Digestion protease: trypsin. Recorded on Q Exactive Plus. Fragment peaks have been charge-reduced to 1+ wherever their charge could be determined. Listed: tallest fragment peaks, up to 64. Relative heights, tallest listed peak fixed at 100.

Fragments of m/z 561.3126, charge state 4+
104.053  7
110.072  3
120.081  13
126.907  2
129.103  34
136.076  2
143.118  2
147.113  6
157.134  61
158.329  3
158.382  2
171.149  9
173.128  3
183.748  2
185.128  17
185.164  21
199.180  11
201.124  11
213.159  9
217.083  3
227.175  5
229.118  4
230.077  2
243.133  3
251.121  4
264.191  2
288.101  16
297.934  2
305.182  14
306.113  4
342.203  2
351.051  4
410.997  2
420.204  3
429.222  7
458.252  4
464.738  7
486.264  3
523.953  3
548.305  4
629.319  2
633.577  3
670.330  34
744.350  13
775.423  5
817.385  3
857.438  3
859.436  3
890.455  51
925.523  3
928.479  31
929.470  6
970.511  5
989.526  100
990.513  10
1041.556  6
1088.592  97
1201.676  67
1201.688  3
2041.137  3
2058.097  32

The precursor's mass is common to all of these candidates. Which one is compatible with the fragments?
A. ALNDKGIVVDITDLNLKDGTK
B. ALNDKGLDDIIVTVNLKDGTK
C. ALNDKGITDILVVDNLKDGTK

Candidate C. Looking at matched b and y ions, we get 7 for A, 7 for B and 14 for C.

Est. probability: 99%
Peak identities: 989.526 = y9, 1088.592 = y10, 1201.676 = y11, 157.134 = a2, 890.455 = y8, 129.103 = y1-H2O, 2058.097 = y19, 928.479 = b9, 185.164 = int(LV-CO), 185.128 = b2, 305.182 = y3, 199.180 = int(IL-CO), 201.124 = int(DI-CO), 213.159 = int(LV), 464.738 = b9++, 147.113 = y1, 1041.556 = b10, 775.423 = y7, 227.175 = int(IL), 548.305 = y5, 229.118 = int(DI), 420.204 = y4, 217.083 = int(TD), 486.264 = y9-H2O++, 342.203 = int(DIL), 230.077 = int(ND)